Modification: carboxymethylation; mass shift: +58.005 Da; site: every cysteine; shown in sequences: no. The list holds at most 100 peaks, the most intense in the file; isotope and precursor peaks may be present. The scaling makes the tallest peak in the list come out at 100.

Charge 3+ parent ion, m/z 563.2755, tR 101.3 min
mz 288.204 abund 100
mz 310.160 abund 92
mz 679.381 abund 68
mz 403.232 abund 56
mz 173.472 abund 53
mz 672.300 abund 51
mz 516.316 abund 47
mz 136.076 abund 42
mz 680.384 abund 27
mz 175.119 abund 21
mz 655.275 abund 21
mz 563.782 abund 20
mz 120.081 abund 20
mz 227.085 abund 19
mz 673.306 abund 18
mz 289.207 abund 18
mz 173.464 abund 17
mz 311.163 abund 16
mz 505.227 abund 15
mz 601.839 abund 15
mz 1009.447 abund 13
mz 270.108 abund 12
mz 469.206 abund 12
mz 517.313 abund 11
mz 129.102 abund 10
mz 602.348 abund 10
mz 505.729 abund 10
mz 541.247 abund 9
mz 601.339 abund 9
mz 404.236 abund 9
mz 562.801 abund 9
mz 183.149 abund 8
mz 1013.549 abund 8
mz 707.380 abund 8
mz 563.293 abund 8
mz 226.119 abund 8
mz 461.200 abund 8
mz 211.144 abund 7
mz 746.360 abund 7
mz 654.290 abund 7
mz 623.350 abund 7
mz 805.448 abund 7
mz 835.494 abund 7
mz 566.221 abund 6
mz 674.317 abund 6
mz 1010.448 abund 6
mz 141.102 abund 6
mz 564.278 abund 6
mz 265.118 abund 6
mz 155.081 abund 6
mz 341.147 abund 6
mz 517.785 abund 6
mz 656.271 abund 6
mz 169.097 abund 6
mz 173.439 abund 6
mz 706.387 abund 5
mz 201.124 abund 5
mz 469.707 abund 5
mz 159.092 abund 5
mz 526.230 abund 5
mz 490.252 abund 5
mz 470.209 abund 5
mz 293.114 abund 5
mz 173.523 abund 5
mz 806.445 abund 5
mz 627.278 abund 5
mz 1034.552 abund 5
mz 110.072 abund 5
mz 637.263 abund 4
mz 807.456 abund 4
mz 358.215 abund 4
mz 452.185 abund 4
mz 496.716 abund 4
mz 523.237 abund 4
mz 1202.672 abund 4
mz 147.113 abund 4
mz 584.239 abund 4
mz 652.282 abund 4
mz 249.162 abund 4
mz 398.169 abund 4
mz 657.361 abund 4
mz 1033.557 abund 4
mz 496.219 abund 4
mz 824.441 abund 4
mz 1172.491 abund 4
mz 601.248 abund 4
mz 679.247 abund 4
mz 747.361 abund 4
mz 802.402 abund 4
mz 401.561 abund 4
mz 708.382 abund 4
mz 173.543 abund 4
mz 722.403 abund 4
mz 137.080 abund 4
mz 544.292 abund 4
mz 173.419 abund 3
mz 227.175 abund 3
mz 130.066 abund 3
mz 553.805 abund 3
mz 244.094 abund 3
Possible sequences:
#1 APGDQGEK(bio)YIDLR (90%)
Modified residues: biotinylation on K8; Monoisotopic mass: 1686.8036 Da; Mass error: +0.7 ppm; Bond coverage: 11 of 12; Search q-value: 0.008; Protein match: Cell surface glycoprotein MUC18 (MCAM, P43121); Position in protein: 633-645; Species: Homo sapiens; Stretches of unproven order: A1-P2
Matched peaks:
y1 +R 175.119
y2 +L 288.204
y3 +D 403.232
y4 +I 516.316
y5 +Y 679.381
y6 +K(bio) 1033.557
b2 +AP 169.097
b3 +G 226.119
b4 +D 341.147
b5 +Q 469.206
b6 +G 526.230
b7 +E 655.275
b8 +K(bio) 1009.447
b8^2 505.227
b5-NH3 452.185
b7-H2O 637.263
b8-H2O^2 496.219
b8-NH3^2 496.716
a2 141.102
a7 627.278
internal PG 155.081
internal DQ 244.094
internal PGD 270.108
internal PGDQ 398.169
internal GEK(bio)-H2O 523.237
internal GEK(bio) 541.247
internal K(bio)YID 746.360
Imm-Y 136.076
Imm-Y iso1 137.080
y2 iso1 289.207
y3 iso1 404.236
b5 iso1 470.209
b8^2 iso1 505.729
y5 iso1 680.384
internal K(bio)YID iso1 747.361
b8 iso1 1010.448
y6 iso1 1034.552

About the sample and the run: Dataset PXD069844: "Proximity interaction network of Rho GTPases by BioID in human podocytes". This sample is of Homo sapiens origin. Recorded for this sample: material: immortalized podocytes, streptavidin pulldown; treatment: BioID bait Rac1; genotype: nucleotide-free mutant. The digest was prepared with trypsin. The instrument used was Orbitrap Fusion.